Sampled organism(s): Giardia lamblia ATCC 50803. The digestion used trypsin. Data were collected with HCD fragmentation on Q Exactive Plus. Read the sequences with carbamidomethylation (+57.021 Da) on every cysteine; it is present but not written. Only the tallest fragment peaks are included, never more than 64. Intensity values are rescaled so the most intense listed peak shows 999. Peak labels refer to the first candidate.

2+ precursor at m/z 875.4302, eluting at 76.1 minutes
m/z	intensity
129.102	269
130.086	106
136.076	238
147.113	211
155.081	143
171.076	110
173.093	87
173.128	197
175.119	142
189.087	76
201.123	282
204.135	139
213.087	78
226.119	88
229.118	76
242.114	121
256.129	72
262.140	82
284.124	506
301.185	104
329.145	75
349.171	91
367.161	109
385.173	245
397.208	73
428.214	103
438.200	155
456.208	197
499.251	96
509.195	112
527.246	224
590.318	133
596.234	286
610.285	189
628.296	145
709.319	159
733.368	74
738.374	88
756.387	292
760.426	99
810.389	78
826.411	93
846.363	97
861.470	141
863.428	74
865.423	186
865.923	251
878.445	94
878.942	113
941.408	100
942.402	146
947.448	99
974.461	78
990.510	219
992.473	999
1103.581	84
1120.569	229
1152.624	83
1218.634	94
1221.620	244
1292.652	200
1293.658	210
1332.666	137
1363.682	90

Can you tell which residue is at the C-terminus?
Lysine, i.e. K.

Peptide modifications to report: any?
None.

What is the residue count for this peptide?
Number of residues: 18.

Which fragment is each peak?
129.102: y(1)-H2O+, 130.086: y(1)-NH3+, 147.113: y(1)+, 171.076: b(2)-H2O+, 189.087: b(2)+, 204.135: y(2)+, 242.114: b(3)-H2O+, 329.145: b(4)-H2O+, 590.318: y(6)+, 760.426: y(8)+, 861.470: y(9)+, 990.510: y(10)+, 1103.581: y(11)+, 1218.634: y(12)+, 1332.666: y(13)+

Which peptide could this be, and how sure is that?
1. STASANDIETGISDAIGK: 0.99

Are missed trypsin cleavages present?
Missed cleavages: none.